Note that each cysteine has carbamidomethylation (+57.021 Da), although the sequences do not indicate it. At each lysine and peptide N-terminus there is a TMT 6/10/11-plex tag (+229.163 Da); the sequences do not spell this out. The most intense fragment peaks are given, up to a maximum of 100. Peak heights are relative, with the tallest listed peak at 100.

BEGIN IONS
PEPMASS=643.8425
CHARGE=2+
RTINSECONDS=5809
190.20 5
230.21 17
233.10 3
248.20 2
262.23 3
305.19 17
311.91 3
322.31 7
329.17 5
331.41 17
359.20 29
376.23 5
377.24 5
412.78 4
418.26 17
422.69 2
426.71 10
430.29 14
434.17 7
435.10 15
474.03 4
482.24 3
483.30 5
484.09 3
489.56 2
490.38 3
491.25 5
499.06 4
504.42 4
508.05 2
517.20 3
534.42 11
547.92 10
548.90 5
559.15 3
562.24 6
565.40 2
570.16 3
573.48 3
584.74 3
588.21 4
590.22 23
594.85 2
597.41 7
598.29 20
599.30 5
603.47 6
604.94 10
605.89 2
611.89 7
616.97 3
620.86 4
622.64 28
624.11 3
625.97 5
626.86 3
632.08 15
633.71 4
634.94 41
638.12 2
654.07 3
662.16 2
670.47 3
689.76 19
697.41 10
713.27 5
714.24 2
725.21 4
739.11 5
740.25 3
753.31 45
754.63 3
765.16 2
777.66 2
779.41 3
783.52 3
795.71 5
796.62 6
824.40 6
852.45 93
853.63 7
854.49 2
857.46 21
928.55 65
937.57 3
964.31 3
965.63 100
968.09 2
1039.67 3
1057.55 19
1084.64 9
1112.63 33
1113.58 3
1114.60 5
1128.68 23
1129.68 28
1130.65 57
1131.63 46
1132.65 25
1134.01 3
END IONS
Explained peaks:
y2 +FR	322.31
y4 +VL	534.42
y5 +Y	697.41
y6 +C	857.46
y7 +A	928.55
b1 +E	359.20
b2 +A	430.29
b3 +C	590.22
b4 +Y	753.31
b5 +V	852.45
b6 +L	965.63
b7 +F	1112.63
y2-NH3	305.19
y3-NH3	418.26
a3	562.24
a6	937.57
a7	1084.64
precursor-H2O(2+)	634.94
b5 isotope	853.63
b7 isotope	1113.58
Rank 1: EACYVLFR
Match probability: 99%
Monoisotopic mass: 1285.6692 Da | Precursor error: +1.0 ppm | Intensity explained: 48% | Bonds covered: 7 of 7 | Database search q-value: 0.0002 | Protein's organism: Paratrimastix pyriformis | Order not shown by the fragments: none

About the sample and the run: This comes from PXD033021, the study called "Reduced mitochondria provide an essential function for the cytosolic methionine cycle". The sample is from Paratrimastix pyriformis. Experimental condition: material: cells; tmt channels: differential centrifugation subcellular fractions (LOPIT). Digestion protease: trypsin. The spectra come from Orbitrap Fusion, and fragmentation was by CID. MS2 resolution: low (0.5 m/z tolerance).